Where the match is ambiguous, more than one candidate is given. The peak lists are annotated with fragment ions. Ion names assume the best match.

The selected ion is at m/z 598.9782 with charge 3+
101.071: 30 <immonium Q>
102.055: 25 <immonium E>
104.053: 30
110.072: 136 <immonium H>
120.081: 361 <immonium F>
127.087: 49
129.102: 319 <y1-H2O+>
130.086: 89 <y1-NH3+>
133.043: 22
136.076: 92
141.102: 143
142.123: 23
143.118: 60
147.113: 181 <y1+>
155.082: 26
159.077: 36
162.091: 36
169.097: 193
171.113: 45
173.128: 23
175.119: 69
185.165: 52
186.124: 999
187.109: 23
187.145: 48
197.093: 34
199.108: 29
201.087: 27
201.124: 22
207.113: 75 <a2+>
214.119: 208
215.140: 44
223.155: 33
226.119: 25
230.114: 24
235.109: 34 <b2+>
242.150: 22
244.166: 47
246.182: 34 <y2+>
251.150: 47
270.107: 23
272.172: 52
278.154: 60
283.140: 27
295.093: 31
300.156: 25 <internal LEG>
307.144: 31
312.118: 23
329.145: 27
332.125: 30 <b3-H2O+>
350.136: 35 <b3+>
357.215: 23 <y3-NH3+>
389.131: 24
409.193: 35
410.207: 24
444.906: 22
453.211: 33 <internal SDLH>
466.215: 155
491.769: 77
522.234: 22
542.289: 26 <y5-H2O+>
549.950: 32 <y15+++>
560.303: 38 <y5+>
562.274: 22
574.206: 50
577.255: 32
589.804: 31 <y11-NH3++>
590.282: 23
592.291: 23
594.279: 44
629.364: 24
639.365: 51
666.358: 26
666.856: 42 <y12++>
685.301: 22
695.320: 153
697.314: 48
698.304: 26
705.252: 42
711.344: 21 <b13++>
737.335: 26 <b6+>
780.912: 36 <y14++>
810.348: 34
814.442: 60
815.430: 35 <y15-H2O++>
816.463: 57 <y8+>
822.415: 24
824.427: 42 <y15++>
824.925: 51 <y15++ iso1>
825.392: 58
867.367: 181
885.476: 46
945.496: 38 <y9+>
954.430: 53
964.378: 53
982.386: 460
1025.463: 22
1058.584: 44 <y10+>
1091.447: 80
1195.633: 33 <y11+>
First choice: FSDLHHLEGAKADQVK (confidence 0.99)
Chemical formula: C79H123N23O25
Calculated monoisotopic mass: 1793.9060 Da
Mass error: +3.7 ppm
Neutral mass: 1793.913 Da

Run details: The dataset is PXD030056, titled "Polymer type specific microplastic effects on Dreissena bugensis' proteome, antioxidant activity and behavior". Sample species: Dreissena rostriformis bugensis. Sample details: material: digestive gland. enzyme=trypsin. Tandem mass spectra were obtained on Q Exactive HF-X.